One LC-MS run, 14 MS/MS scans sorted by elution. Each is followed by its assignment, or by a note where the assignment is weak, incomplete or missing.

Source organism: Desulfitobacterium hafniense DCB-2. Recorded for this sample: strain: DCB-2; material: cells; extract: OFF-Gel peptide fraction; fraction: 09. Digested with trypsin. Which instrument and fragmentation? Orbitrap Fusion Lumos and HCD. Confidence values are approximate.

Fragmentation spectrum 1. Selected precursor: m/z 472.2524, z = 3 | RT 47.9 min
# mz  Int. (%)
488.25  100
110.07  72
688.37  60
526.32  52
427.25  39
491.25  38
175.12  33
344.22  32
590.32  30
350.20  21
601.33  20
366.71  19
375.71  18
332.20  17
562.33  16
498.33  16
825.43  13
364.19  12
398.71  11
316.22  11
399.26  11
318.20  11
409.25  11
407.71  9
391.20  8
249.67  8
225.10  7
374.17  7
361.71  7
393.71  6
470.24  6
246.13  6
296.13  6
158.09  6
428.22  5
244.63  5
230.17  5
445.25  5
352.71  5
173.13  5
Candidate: (tmt)-NM(ox)VHSIPSER [99%]
PTMs: a TMT 6/10/11-plex tag on the N-terminus and oxidation on M2
Monoisotopic mass: 1413.7237 Da
Share of listed intensity explained: 77%
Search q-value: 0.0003
Interpreted peaks: 488.25 [y(4)] | 110.07 [H immonium] | 688.37 [y(6)] | 526.32 [b(3)-CH4SO] | 427.25 [b(2)-CH4SO] | 491.25 [b(2)] | 175.12 [y(1)] | 344.22 [b(1)] | 590.32 [b(3)] | 601.33 [y(5)] | 562.33 [a(3)] | 825.43 [y(7)] | 364.19 [b(4)++] | 398.71 [b(5)-H2O++] | 316.22 [a(1)] | 407.71 [b(5)++] | 391.20 [y(3)] | 225.10 [int HS] | 374.17 [y(3)-NH3] | 470.24 [y(4)-H2O] | 158.09 [y(1)-NH3] | 244.63 [y(4)++] | 230.17 [cleaved tag]

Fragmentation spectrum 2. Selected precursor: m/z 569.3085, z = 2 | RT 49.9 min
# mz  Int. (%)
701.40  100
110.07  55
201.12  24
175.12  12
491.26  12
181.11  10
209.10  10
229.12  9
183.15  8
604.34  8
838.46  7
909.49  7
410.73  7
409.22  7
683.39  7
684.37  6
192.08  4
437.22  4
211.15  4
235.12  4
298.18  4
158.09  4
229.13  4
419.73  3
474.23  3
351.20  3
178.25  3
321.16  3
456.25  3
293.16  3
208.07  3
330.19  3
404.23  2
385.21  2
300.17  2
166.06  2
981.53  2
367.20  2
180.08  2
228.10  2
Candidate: DIAHPISSAAR [99%]
PTMs: none
Monoisotopic mass: 1136.5938 Da
Share of listed intensity explained: 92%
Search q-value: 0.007
Interpreted peaks: 701.40 [y(7)] | 110.07 [H immonium] | 201.12 [a(2)] | 175.12 [y(1)] | 491.26 [y(5)] | 181.11 [int AH-CO] | 209.10 [int AH] | 229.12 [b(2)] | 183.15 [int PI-CO] | 604.34 [y(6)] | 838.46 [y(8)] | 909.49 [y(9)] | 410.73 [y(8)-H2O++] | 409.22 [a(4)] | 683.39 [y(7)-H2O] | 684.37 [y(7)-NH3] | 437.22 [b(4)] | 211.15 [int PI] | 235.12 [int HP] | 298.18 [int PIS] | 158.09 [y(1)-NH3] | 229.13 [y(2)-NH3] | 419.73 [y(8)++] | 474.23 [y(5)-NH3] | 351.20 [y(7)++] | 456.25 [int PISSA] | 404.23 [y(4)] | 385.21 [int PISS] | 300.17 [y(3)-NH3]

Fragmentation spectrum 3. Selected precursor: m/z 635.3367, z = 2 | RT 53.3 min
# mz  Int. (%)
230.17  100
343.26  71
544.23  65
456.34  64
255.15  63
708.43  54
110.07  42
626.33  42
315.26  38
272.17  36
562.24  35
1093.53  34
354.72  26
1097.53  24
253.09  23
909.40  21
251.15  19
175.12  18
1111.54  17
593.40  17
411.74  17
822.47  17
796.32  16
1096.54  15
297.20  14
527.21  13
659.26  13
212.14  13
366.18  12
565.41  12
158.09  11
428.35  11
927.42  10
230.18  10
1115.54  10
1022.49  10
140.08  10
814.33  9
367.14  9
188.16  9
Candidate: (tmt)-LLHDNC(cam)P(ox)R [85%]
PTMs: a TMT 6/10/11-plex tag on the N-terminus, carbamidomethylation on C6 and oxidation on P7
Monoisotopic mass: 1268.6498 Da
Share of listed intensity explained: 73%
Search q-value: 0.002
Interpreted peaks: 230.17 [cleaved tag] | 343.26 [b(1)] | 544.23 [y(4)-H2O] | 456.34 [b(2)] | 708.43 [b(4)] | 110.07 [H immonium] | 626.33 [parent-H2O++] | 315.26 [a(1)] | 562.24 [y(4)] | 354.72 [b(4)++] | 253.09 [int HD] | 909.40 [y(7)-H2O] | 251.15 [int LH] | 175.12 [y(1)] | 593.40 [b(3)] | 411.74 [b(5)++] | 822.47 [b(5)] | 796.32 [y(6)-H2O] | 659.26 [y(5)-H2O] | 366.18 [int LHD] | 565.41 [a(3)] | 158.09 [y(1)-NH3] | 428.35 [a(2)] | 927.42 [y(7)] | 814.33 [y(6)] | 367.14 [int HDN]

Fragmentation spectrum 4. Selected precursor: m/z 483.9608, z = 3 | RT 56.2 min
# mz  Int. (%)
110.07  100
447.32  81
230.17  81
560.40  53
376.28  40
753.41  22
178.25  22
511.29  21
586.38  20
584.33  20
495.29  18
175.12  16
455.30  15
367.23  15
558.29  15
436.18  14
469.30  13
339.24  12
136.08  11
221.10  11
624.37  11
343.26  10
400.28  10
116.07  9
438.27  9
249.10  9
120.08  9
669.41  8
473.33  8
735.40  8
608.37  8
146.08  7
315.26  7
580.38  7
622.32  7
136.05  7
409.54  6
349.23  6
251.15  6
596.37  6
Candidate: unassigned

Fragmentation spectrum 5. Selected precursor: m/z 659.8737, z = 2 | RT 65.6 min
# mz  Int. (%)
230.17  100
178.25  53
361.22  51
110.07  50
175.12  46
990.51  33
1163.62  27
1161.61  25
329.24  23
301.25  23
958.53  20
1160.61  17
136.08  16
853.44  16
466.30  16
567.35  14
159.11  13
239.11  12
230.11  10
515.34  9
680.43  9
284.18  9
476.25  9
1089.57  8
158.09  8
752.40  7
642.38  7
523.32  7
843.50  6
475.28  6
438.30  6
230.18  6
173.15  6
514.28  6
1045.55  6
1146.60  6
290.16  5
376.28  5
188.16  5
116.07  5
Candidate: (tmt)-VHTLYDSVR [99%]
PTMs: a TMT 6/10/11-plex tag on the N-terminus
Monoisotopic mass: 1317.7244 Da
Share of listed intensity explained: 69%
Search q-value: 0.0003
Interpreted peaks: 230.17 [cleaved tag] | 361.22 [y(3)] | 110.07 [H immonium] | 175.12 [y(1)] | 990.51 [y(8)] | 329.24 [b(1)] | 301.25 [a(1)] | 958.53 [b(6)] | 136.08 [Y immonium] | 853.44 [y(7)] | 466.30 [b(2)] | 567.35 [b(3)] | 239.11 [int HT] | 230.11 [y(4)-NH3++] | 680.43 [b(4)] | 476.25 [y(4)] | 158.09 [y(1)-NH3] | 752.40 [y(6)] | 843.50 [b(5)] | 438.30 [a(2)] | 514.28 [b(7)-H2O++] | 1045.55 [b(7)]

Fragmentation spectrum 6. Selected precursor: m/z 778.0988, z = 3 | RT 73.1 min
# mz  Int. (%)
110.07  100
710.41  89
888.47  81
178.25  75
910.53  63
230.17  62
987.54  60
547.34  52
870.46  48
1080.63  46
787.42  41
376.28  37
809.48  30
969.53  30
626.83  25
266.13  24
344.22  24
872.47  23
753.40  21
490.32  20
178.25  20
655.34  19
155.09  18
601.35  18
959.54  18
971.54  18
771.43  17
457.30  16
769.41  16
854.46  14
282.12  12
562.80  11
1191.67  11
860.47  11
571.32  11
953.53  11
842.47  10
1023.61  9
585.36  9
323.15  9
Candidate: (tmt)-NLQGETVH(ox)QGITVYGNK(tmt) [40%]
Interpreted peaks: 110.07 [H immonium] | 710.41 [y(4)] | 910.53 [y(6)] | 230.17 [cleaved tag] | 547.34 [y(3)] | 1080.63 [y(8)] | 376.28 [y(1)] | 809.48 [y(5)] | 626.83 [b(9)++] | 344.22 [b(1)] | 872.47 [b(6)] | 490.32 [y(2)] | 655.34 [b(10)++] | 971.54 [b(7)] | 771.43 [b(5)] | 457.30 [b(2)] | 854.46 [b(6)-H2O] | 282.12 [int H(ox)Q] | 562.80 [b(8)++] | 1191.67 [y(9)-NH3] | 953.53 [b(7)-H2O] | 1023.61 [y(7)] | 585.36 [b(3)]

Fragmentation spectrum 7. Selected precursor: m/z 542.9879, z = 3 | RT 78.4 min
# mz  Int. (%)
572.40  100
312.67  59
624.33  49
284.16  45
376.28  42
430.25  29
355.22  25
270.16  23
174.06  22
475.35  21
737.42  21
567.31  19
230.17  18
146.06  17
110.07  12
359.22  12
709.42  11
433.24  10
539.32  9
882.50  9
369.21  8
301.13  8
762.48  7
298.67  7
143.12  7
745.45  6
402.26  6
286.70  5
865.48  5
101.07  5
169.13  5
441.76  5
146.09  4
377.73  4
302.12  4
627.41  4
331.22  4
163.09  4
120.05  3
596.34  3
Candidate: (tmt)-EAHGIQW(kyn)PVK(tmt) [90%]
PTMs: a TMT 6/10/11-plex tag on the N-terminus, oxidation to kynurenine on W7 and a TMT 6/10/11-plex tag on K10
Monoisotopic mass: 1625.9295 Da
Share of listed intensity explained: 77%
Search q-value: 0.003
Interpreted peaks: 572.40 [y(3)] | 312.67 [b(4)++] | 624.33 [b(4)] | 284.16 [b(3)++] | 376.28 [y(1)] | 430.25 [b(2)] | 475.35 [y(2)] | 737.42 [b(5)] | 567.31 [b(3)] | 230.17 [cleaved tag] | 110.07 [H immonium] | 359.22 [b(1)] | 709.42 [a(5)] | 433.24 [b(6)++] | 539.32 [a(3)] | 369.21 [b(5)++] | 762.48 [y(4)] | 745.45 [y(4)-NH3] | 402.26 [a(2)] | 286.70 [y(3)++] | 865.48 [b(6)] | 101.07 [Q immonium] | 331.22 [a(1)] | 596.34 [a(4)]

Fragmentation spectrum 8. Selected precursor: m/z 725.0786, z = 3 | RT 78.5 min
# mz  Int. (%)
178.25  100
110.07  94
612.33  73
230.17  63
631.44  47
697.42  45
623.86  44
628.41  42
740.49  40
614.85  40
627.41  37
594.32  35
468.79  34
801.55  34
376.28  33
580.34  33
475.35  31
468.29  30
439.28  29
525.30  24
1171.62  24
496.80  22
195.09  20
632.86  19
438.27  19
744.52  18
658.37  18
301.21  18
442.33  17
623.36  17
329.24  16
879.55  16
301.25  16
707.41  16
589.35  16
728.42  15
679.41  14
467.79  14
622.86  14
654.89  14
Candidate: (tmt)-AVSLGGTM(ox)SGEHGIGVVK(tmt) [80%] or (tmt)-AVSLGGTMSGEH(ox)GIGVVK(tmt) [5%]
The fragments leave the site open.
Interpreted peaks, assuming the first: 110.07 [H immonium] | 230.17 [cleaved tag] | 631.44 [y(4)] | 801.55 [y(6)] | 376.28 [y(1)] | 475.35 [y(2)] | 1171.62 [b(11)-CH4SO] | 744.52 [y(5)] | 301.21 [b(1)]

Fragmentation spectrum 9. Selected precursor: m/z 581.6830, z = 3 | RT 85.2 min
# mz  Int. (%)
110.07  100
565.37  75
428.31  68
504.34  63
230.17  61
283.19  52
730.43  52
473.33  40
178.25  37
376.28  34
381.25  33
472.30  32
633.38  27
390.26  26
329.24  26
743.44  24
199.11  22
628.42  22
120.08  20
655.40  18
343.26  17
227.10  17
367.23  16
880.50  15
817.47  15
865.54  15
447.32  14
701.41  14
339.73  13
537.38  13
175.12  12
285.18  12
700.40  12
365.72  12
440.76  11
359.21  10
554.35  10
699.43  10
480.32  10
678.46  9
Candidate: (tmt)-VVHLTFSPEGAK(tmt) [99%]
PTMs: a TMT 6/10/11-plex tag on the N-terminus and a TMT 6/10/11-plex tag on K12
Monoisotopic mass: 1742.0133 Da
Share of listed intensity explained: 69%
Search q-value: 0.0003
Interpreted peaks: 110.07 [H immonium] | 565.37 [b(3)] | 428.31 [b(2)] | 504.34 [y(3)] | 230.17 [cleaved tag] | 283.19 [b(3)++] | 730.43 [y(5)] | 376.28 [y(1)] | 381.25 [b(5)-H2O++] | 633.38 [y(4)] | 390.26 [b(5)++] | 329.24 [b(1)] | 199.11 [int PE-CO] | 120.08 [F immonium] | 227.10 [int PE] | 817.47 [y(6)] | 447.32 [y(2)] | 339.73 [b(4)++] | 537.38 [a(3)] | 365.72 [y(5)++] | 678.46 [b(4)]

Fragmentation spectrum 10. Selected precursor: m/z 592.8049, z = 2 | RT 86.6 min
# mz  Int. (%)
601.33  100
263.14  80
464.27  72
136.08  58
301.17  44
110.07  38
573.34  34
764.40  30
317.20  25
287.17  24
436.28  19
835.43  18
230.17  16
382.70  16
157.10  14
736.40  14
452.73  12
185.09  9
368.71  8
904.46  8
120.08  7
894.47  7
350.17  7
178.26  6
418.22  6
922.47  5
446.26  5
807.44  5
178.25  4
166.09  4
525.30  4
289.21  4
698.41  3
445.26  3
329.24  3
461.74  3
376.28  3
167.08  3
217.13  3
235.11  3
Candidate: (tmt)-SFHYASPF [99%]
PTMs: a TMT 6/10/11-plex tag on the N-terminus
Monoisotopic mass: 1183.5865 Da
Share of listed intensity explained: 85%
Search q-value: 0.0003
Interpreted peaks: 601.33 [b(3)] | 263.14 [y(2)] | 464.27 [b(2)] | 136.08 [Y immonium] | 110.07 [H immonium] | 573.34 [a(3)] | 764.40 [b(4)] | 317.20 [b(1)] | 436.28 [a(2)] | 835.43 [b(5)] | 230.17 [cleaved tag] | 382.70 [b(4)++] | 157.10 [int SP-CO] | 736.40 [a(4)] | 452.73 [b(6)-H2O++] | 185.09 [int SP] | 904.46 [b(6)-H2O] | 120.08 [F immonium] | 894.47 [a(6)] | 350.17 [y(3)] | 418.22 [b(5)++] | 922.47 [b(6)] | 446.26 [b(2)-H2O] | 807.44 [a(5)] | 166.09 [y(1)] | 289.21 [a(1)] | 461.74 [b(6)++] | 167.08 [int SP-H2O] | 235.11 [int YA]

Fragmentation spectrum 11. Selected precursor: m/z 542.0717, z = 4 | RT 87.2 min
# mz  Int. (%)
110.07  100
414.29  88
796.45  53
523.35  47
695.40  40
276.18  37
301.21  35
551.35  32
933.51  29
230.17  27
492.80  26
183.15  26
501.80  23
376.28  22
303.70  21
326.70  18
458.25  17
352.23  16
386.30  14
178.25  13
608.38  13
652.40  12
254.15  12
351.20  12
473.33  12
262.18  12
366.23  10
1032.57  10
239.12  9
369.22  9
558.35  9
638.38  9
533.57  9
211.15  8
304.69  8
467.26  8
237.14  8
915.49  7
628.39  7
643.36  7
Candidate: (tmt)-AIHTPLGTIVHTGDFK(tmt) [99%]
PTMs: a TMT 6/10/11-plex tag on the N-terminus and a TMT 6/10/11-plex tag on K16
Monoisotopic mass: 2164.2410 Da
Share of listed intensity explained: 82%
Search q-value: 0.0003
Interpreted peaks: 110.07 [H immonium] | 414.29 [b(2)] | 796.45 [y(5)] | 523.35 [y(2)] | 695.40 [y(4)] | 276.18 [b(3)++] | 301.21 [b(1)] | 551.35 [b(3)] | 933.51 [y(6)] | 230.17 [cleaved tag] | 183.15 [int PL-CO] | 501.80 [b(8)-H2O++] | 376.28 [y(1)] | 326.70 [b(4)++] | 458.25 [y(6)-H2O++] | 386.30 [a(2)] | 652.40 [b(4)] | 366.23 [b(5)-H2O++] | 1032.57 [y(7)] | 239.12 [int HT] | 369.22 [int TPLG] | 558.35 [b(9)-H2O++] | 638.38 [y(3)] | 211.15 [int PL] | 467.26 [y(6)++] | 237.14 [int VH] | 915.49 [y(6)-H2O] | 643.36 [y(10)-H2O++]

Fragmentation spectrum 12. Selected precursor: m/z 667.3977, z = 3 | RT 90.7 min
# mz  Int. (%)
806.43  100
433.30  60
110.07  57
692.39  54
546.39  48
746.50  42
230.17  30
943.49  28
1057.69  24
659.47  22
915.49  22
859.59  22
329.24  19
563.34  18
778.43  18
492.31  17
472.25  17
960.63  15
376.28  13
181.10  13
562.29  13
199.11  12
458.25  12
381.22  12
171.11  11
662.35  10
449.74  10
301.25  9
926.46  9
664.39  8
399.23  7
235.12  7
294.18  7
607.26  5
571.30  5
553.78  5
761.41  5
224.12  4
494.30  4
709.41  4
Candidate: (tmt)-VYAENHPTLSLLGK(tmt) [99%]
PTMs: a TMT 6/10/11-plex tag on the N-terminus and a TMT 6/10/11-plex tag on K14
Monoisotopic mass: 1999.1508 Da
Share of listed intensity explained: 92%
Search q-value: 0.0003
Interpreted peaks: 806.43 [b(5)] | 433.30 [y(2)] | 110.07 [H immonium] | 692.39 [b(4)] | 546.39 [y(3)] | 746.50 [y(5)] | 230.17 [cleaved tag] | 943.49 [b(6)] | 1057.69 [y(8)] | 659.47 [y(4)] | 915.49 [a(6)] | 859.59 [y(6)] | 329.24 [b(1)] | 563.34 [b(3)] | 778.43 [a(5)] | 492.31 [b(2)] | 472.25 [b(6)++] | 960.63 [y(7)] | 376.28 [y(1)] | 181.10 [int PT-H2O] | 562.29 [b(8)-H2O++] | 199.11 [int PT] | 171.11 [int LG] | 662.35 [b(10)-H2O++] | 301.25 [a(1)] | 926.46 [b(6)-NH3] | 664.39 [a(4)] | 399.23 [int PTLS] | 235.12 [int HP] | 571.30 [b(8)++]

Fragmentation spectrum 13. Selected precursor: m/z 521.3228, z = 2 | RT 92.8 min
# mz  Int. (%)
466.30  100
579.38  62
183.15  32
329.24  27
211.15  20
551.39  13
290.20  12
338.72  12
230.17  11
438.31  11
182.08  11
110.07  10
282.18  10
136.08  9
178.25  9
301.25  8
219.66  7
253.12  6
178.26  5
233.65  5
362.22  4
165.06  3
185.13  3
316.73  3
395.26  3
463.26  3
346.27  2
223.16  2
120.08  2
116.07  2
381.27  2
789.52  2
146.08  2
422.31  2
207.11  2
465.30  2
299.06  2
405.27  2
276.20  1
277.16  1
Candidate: (tmt)-VHIPLAY [99%]
PTMs: a TMT 6/10/11-plex tag on the N-terminus
Monoisotopic mass: 1040.6222 Da
Share of listed intensity explained: 83%
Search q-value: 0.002
Interpreted peaks: 466.30 [b(2)] | 579.38 [b(3)] | 183.15 [int IP-CO] | 329.24 [b(1)] | 211.15 [int IP] | 551.39 [a(3)] | 338.72 [b(4)++] | 230.17 [cleaved tag] | 438.31 [a(2)] | 182.08 [y(1)] | 110.07 [H immonium] | 282.18 [int PLA] | 136.08 [Y immonium] | 301.25 [a(1)] | 253.12 [y(2)] | 185.13 [int LA] | 395.26 [b(5)++] | 463.26 [y(4)] | 789.52 [b(5)]

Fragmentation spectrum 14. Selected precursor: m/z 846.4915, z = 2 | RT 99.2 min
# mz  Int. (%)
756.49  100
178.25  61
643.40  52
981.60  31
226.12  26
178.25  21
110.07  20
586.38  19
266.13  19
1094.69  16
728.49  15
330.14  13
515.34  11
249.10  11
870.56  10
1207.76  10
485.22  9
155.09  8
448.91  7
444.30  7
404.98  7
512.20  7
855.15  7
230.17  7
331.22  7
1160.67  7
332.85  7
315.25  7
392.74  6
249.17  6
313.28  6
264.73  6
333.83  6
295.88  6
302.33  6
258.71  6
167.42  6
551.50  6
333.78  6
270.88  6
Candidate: (tmt)-TLAAGLPQILHQSN [99%]
PTMs: a TMT 6/10/11-plex tag on the N-terminus
Monoisotopic mass: 1690.9569 Da
Share of listed intensity explained: 61%
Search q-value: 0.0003
Interpreted peaks: 756.49 [b(6)] | 643.40 [b(5)] | 981.60 [b(8)] | 226.12 [int PQ] | 110.07 [H immonium] | 586.38 [b(4)] | 266.13 [int HQ] | 1094.69 [b(9)] | 728.49 [a(6)] | 330.14 [y(3)-H2O] | 515.34 [b(3)] | 1207.76 [b(10)] | 485.22 [y(4)] | 444.30 [b(2)] | 230.17 [cleaved tag] | 331.22 [b(1)]